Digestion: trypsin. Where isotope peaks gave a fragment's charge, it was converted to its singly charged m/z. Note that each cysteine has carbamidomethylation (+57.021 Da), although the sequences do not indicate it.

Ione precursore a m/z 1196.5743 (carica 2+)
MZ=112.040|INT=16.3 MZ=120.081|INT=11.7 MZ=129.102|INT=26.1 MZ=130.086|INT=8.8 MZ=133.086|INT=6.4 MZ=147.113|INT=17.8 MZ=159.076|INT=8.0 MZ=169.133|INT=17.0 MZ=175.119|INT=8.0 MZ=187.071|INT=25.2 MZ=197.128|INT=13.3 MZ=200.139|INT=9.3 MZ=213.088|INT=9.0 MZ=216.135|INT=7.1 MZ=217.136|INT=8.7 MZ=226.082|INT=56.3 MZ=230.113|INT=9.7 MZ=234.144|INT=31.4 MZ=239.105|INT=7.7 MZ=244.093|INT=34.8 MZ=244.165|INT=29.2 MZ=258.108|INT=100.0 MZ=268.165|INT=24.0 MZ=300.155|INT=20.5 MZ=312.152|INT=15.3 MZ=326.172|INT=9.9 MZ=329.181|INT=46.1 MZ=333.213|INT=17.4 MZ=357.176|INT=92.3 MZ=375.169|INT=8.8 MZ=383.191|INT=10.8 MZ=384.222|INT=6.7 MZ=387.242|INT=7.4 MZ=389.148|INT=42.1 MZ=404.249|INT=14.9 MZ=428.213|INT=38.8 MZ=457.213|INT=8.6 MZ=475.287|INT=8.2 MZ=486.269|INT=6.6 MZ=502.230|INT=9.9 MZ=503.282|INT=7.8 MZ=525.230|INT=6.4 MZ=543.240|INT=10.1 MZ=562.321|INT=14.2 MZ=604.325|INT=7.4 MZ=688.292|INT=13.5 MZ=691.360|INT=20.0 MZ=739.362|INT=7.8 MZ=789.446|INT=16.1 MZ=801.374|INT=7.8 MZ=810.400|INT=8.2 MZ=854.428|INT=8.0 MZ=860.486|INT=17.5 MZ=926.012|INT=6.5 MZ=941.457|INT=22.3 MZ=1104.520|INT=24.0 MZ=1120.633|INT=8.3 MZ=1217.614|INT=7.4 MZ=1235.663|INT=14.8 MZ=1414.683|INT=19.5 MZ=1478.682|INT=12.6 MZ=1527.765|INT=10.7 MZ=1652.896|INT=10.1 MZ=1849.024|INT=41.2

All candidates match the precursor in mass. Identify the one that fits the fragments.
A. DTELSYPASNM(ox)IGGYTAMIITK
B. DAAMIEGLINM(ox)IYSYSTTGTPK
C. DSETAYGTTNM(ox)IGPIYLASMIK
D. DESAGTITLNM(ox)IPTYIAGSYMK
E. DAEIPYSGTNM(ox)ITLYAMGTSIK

Answer: B
Number of matched b and y ions: 1 for A, 15 for B, 1 for C, 1 for D and 2 for E.

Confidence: very high, 99%
Annotation: y_1-H2O = 129.102, y_1-NH3 = 130.086, y_1 = 147.113, a_2 = 159.076, b_2 = 187.071, a_3 = 230.113, y_2 = 244.165, b_3 = 258.108, internal IEG = 300.155, internal TGTP = 357.176, internal INM(ox) = 375.169, y_4-H2O = 384.222, b_4 = 389.148, b_5 = 502.230, y_5 = 503.282, y_6 = 604.325, b_7 = 688.292, y_7 = 691.360, b_8 = 801.374, y_8 = 854.428, y_9 = 941.457, y_10 = 1104.520, y_13-CH4SO = 1414.683, y_13 = 1478.682, y_14-CH4SO = 1527.765